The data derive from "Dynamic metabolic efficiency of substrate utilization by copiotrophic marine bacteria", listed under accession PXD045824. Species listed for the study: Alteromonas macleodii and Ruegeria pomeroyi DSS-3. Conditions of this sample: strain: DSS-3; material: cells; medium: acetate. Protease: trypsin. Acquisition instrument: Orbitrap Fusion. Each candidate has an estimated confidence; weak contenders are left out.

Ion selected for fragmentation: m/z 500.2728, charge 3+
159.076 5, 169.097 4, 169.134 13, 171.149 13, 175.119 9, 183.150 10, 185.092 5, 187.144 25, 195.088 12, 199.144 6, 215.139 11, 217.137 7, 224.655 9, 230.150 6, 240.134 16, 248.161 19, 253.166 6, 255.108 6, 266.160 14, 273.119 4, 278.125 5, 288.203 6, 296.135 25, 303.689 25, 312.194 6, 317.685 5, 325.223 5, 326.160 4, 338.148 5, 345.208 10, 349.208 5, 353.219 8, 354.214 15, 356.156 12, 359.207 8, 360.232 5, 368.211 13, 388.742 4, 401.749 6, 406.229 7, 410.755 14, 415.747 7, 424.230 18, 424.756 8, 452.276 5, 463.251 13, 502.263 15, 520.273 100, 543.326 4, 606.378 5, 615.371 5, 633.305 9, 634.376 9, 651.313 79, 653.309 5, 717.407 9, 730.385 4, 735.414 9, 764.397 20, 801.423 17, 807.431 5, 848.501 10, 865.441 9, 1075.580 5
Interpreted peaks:
248.16  y(2) +TK
349.21  y(3) +T
406.23  y(4) +G
463.25  y(5) +G
520.27  y(6) +G
651.31  y(7) +M
326.16  y(7)++
764.40  y(8) +L
865.44  y(9) +T
1075.58  y(11) +PI
159.08  b(2) +TG
296.14  b(3) +H
424.23  b(4) +K
317.69  b(6)++ +PI
735.41  b(7) +T
368.21  b(7)++
848.50  b(8) +L
424.76  b(8)++
230.15  y(2)-H2O
502.26  y(6)-H2O
633.31  y(7)-H2O
278.13  b(3)-H2O
717.41  b(7)-H2O
359.21  b(7)-H2O++
415.75  b(8)-H2O++
187.14  internal IT-CO
195.09  internal GH
215.14  internal IT
266.16  internal HK
273.12  internal GGGT
312.19  internal PIT
Matches:
#1 TGHKPITLMGGGTTK - 99%
Modified residues: none | Formula: C64H111N19O20S | Calculated mass: 1497.7973 Da | Mass error: -0.5 ppm | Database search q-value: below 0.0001